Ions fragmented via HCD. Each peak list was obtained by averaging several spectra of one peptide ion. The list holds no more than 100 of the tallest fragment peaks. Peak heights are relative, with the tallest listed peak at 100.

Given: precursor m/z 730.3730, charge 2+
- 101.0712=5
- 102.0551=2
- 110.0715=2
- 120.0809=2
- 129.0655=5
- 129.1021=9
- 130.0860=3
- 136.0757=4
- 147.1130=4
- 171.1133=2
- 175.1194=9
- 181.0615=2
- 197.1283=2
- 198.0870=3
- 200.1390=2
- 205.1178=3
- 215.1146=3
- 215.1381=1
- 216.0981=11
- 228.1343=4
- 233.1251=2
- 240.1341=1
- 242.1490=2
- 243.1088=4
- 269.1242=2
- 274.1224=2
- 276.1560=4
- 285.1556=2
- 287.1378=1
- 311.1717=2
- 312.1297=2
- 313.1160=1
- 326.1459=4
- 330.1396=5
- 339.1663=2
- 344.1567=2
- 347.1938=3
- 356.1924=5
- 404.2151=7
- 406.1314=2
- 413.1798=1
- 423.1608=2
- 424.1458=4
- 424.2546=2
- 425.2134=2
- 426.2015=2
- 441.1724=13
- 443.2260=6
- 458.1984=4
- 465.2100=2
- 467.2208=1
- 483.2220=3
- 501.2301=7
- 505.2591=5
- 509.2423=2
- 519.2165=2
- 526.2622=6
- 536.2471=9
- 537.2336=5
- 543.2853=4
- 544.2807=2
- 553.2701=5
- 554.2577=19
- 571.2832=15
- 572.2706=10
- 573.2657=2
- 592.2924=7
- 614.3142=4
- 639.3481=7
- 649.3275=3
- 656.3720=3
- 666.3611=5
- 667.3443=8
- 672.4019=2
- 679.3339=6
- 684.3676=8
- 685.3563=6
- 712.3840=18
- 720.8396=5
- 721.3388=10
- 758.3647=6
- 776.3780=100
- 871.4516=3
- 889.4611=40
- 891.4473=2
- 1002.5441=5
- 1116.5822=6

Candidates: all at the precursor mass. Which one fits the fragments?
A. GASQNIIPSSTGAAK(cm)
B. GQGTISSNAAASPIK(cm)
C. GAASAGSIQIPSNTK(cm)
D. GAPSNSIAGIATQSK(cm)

The answer is GASQNIIPSSTGAAK(cm), option A. Matching the b and y ions to the spectrum gives 17 for A, 5 for B, 4 for C and 4 for D.

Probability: 99%
Interpreted peaks: 101.07 (a2), 129.07 (b2), 198.09 (b3-H2O), 200.14 (int(NI-CO)), 205.12 (y1), 215.11 (int(QN-CO)), 216.10 (b3), 228.13 (int(NI)), 243.11 (int(QN)), 269.12 (int(ASQ-H2O)), 276.16 (y2), 287.14 (int(ASQ)), 312.13 (int(SQN-H2O)), 326.15 (b4-H2O), 330.14 (int(SQN)), 344.16 (b4), 347.19 (y3), 356.19 (int(QNI)), 404.22 (y4), 441.17 (b5-NH3), 443.23 (int(SQNI)), 458.20 (b5), 501.23 (int(PSSTGA)), 505.26 (y5), 543.29 (a6), 544.28 (a6 13C), 553.27 (b6-H2O), 554.26 (b6-NH3), 571.28 (b6), 592.29 (y6), 614.31 (y12-NH3(2+)), 656.37 (a7), 667.34 (b7-NH3), 679.33 (y7), 684.37 (b7), 758.36 (y8-H2O), 776.38 (y8), 871.45 (y9-H2O), 889.46 (y9), 1002.54 (y10), 1116.58 (y11)